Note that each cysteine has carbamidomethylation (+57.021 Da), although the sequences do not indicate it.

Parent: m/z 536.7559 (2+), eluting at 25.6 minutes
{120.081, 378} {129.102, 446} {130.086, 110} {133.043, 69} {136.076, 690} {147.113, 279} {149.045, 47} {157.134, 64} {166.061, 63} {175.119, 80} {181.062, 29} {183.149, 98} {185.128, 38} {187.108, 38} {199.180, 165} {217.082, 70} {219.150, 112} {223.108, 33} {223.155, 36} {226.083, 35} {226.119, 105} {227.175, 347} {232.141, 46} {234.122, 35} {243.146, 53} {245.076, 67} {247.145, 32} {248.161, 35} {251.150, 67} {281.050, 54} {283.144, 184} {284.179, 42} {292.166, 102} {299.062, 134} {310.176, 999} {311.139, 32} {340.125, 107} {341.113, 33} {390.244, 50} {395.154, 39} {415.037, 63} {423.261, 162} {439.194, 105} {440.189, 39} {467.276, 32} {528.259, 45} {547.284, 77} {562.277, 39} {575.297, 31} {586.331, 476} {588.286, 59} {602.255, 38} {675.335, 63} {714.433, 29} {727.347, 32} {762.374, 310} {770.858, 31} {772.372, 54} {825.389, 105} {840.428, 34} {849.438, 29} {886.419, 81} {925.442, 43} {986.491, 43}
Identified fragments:
- 120.08: imm. F
- 136.08: imm. Y
- 175.12: y1
- 232.14: y2
- 283.14: a2
- 311.14: b2
- 547.28: y5
- 675.34: y6
- 762.37: y7
- 925.44: y8
Call: FYSQSVQ[Deamidated]GR
How sure: moderate, 75%

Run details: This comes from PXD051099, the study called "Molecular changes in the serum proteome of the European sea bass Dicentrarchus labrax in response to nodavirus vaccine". The analysed material came from Dicentrarchus labrax. Sample details: material: blood serum. Cleaved with trypsin. MS instrument: Orbitrap Exploris 480.